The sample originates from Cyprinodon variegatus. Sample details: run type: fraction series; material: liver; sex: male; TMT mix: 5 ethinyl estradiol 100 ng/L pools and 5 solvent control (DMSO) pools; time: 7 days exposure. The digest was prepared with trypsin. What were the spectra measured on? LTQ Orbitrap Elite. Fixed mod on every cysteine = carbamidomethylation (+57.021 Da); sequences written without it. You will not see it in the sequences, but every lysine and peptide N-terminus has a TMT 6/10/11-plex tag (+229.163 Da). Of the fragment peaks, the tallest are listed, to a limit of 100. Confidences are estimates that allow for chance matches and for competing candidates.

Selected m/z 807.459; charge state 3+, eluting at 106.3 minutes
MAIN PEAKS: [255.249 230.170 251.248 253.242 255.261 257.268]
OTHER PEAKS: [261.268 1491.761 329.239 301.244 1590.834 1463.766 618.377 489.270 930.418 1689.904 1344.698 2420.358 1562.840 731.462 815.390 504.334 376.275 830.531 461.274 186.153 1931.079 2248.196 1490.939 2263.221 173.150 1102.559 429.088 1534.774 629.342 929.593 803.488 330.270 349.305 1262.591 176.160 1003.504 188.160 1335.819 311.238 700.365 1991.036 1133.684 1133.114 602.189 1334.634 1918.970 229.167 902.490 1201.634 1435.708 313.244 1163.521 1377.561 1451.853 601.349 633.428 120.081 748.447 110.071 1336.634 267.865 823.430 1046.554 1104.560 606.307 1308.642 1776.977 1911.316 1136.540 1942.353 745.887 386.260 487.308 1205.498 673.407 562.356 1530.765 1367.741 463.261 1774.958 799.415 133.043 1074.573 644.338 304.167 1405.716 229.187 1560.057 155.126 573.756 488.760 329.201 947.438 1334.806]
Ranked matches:
  VCPNDDKGFVVINQK (confident, 99%)
Modified residues: only the fixed ones
Source protein: Chaperonin containing TCP1, subunit 6A (zeta 1) (A0A3Q2CHU3)
Protein positions: 198-212
Species: Cyprinodon variegatus
Precursor neutral mass: 2419.355 Da
Residues whose order the peaks leave open: P3-N4
Marked peaks: imm(F) = 120.081, imm(C(cam)) = 133.043, cleaved tag = 230.170, a1 = 301.244, int GFV = 304.167, b1 = 329.239, y1 = 376.275, a2 = 461.274, y2-NH3 = 487.308, b2 = 489.270, y2 = 504.334, int KGF = 562.356, y3-NH3 = 601.349, y3 = 618.377, b7²⁺ = 644.338, b4 = 700.365, y4 = 731.462, int PNDDK = 799.415, y10²⁺ = 803.488, b5 = 815.390, y5 = 830.531, y6 = 929.593, b6 = 930.418, y8 = 1133.684, b8 = 1344.698, a9 = 1463.766, y9 = 1490.939, b9 = 1491.761, a10 = 1562.840, b10 = 1590.834, b11 = 1689.904, parent = 2420.358